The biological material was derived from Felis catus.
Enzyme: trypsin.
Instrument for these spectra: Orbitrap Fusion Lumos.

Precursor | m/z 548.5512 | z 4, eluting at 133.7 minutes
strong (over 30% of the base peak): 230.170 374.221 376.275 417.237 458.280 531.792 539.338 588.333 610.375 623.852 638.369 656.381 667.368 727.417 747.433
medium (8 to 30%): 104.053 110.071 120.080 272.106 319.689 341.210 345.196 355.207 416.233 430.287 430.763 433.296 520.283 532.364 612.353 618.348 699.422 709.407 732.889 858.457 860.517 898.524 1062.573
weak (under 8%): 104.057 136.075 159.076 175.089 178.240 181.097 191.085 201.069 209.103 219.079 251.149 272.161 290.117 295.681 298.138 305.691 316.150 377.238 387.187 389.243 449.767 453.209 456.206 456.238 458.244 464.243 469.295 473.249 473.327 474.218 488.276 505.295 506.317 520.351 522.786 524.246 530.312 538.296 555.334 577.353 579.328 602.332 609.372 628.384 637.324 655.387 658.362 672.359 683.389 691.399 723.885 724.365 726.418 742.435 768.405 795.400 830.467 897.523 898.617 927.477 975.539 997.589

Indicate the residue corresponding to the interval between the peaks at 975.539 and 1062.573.
The gap equals 87.034 and corresponds to serine (S), which has a residue mass of 87.032.

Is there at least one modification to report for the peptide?
Yes, the peptide carries a TMT 6/10/11-plex tag on the N-terminus and a TMT 6/10/11-plex tag on K16.

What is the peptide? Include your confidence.
[+229.1629]-DLPTAMSALSDLHAYK[+229.1629]
Certainty: 0.99

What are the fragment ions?
y1 (376.28), b5 (727.42), y3 (610.38), b2 (458.28), y10++ (667.37), y2 (539.34), b4 (656.38), y4 (747.43), b4-H2O (638.37), y4++ (374.22), y8++ (588.33), y9++ (623.85), y7++ (531.79), tag ion (230.17), immonium M (104.05), b1 (345.20), a5 (699.42), y9+++ (416.23), y11++ (732.89), y5++ (430.76), immonium H (110.07), AMS-H2O internal (272.11), y7 (1062.57), a2 (430.29), b5-H2O (709.41), b6 (858.46), y5 (860.52), LSD internal (316.15), a4 (628.38), y3++ (305.69), LH internal (251.15), MS-H2O internal (201.07), HA internal (209.10), b7-H2O (927.48), y6++ (488.28), MS internal (219.08), y10-H2O++ (658.36), immonium Y (136.08), y6 (975.54), LSD-H2O internal (298.14), SAL internal (272.16), SDLH internal (453.21), b3 (555.33), SA internal (159.08), y8-H2O++ (579.33), y12++ (768.41), AMS internal (290.12), y11-H2O++ (723.89), y7-H2O++ (522.79), ALSD internal (387.19), MS-CO internal (191.09), a6 (830.47)

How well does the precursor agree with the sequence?
With a calculated m/z of 548.5513, the error comes to -0.2 ppm.

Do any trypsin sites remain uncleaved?
There are none.